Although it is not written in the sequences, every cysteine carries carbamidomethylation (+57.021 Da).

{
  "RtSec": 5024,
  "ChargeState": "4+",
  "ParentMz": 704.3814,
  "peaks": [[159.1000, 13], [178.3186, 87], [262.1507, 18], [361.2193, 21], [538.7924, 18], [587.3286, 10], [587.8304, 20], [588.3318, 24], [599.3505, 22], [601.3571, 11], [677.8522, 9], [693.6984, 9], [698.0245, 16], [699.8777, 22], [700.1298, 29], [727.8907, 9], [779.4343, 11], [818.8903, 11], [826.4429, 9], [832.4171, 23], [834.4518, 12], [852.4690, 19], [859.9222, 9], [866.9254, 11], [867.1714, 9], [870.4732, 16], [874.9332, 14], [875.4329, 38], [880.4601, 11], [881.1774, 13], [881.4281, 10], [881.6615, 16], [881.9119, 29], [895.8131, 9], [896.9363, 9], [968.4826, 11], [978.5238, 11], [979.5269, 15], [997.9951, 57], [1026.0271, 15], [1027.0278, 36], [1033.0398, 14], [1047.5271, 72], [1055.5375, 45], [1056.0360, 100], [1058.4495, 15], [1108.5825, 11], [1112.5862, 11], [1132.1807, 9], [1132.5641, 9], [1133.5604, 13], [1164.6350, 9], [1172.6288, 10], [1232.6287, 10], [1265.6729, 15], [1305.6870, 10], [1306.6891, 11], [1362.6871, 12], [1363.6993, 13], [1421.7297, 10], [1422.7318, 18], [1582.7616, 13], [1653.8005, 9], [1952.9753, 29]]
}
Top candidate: EAPKPAPASVQATLVPETPPTDKWVGK
Posterior probability: 90%
Modifications: none
Theoretical neutral mass: 2813.4963 Da
Error: +0.1 ppm
Backbone bonds with an ion: 7 of 26
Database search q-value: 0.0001
Observed mass: 2813.496 Da
Order taken from the database: E1-A8, S9-Q11, L14-V15, P16-E17, T18-D22, K23-K27
Explained peaks:
ion	m/z
y_12++	677.8522
y_15++	834.4518
z_5	601.3571
z_10	1112.5862
z_15++	826.4429
b_11++	538.7924
c_8	779.4343
c_12	1164.6350
c_13	1265.6729
c_17++	852.4690
b_9-NH3	832.4171
b_21-H2O++	1033.0398
precursor-H2O++++	699.8777
precursor-NH3++++	700.1298

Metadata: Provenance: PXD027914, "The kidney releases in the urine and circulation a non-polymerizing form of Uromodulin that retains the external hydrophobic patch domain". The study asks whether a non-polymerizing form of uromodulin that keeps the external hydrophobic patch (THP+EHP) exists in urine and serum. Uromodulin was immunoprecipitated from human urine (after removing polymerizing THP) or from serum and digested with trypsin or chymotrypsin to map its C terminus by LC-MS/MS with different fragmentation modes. Conditions of this sample: organism: Homo sapiens; method: Orbitrap Fusion Lumos, trypsin digest, EThcD. Proteins were cut into peptides with trypsin. Fragment ions were generated by EThcD.